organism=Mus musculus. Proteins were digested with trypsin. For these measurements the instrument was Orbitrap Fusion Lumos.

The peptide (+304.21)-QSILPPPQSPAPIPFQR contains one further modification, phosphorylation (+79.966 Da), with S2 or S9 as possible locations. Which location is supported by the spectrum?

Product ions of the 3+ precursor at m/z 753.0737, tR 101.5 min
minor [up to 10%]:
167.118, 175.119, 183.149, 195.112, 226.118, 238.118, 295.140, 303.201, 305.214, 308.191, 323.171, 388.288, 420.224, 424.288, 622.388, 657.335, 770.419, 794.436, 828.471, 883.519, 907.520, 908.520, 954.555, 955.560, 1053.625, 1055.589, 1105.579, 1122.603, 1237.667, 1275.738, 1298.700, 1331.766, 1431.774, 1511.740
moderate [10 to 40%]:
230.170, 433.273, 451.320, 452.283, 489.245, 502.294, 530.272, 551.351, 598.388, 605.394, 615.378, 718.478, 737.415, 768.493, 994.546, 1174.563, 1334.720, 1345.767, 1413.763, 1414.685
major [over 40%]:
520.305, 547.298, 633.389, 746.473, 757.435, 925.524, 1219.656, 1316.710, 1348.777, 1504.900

For b(2) at 520.305, b(3) at 633.389 and b(4) at 746.473, S9 gives a match and placement on S2 gives none. The position is S9, as in (+304.21)-QSILPPPQS(+79.97)PAPIPFQR.

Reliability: very strong
Labelled peaks: 167.118 PP-CO internal, 175.119 y(1), 195.112 PP internal, 226.118 PQ internal, 305.214 whole tag, 323.171 PPQ internal, 420.224 PPPQ internal, 433.273 b(1), 502.294 b(2)-H2O, 520.305 b(2), 530.272 y(4)-NH3, 547.298 y(4), 605.394 a(3), 615.378 b(3)-H2O, 633.389 b(3), 718.478 a(4), 746.473 b(4), 757.435 y(6), 828.471 y(7), 925.524 y(8), 994.546 y(9)-H3PO4, 1122.603 y(10)-H3PO4, 1219.656 y(11)-H3PO4, 1316.710 y(12)-H3PO4, 1331.766 b(10)-H3PO4, 1413.763 y(13)-H3PO4, 1414.685 y(12), 1511.740 y(13)
Probably mixed in: (+304.21)-FVADGIFK(+304.21) [z=2] - 451.320 y(1), 551.351 b(2), 598.388 y(2), 622.388 b(3), 737.415 b(4), 768.493 y(4), 794.436 b(5), 883.519 y(5), 907.520 b(6), 954.555 y(6), 1053.625 y(7)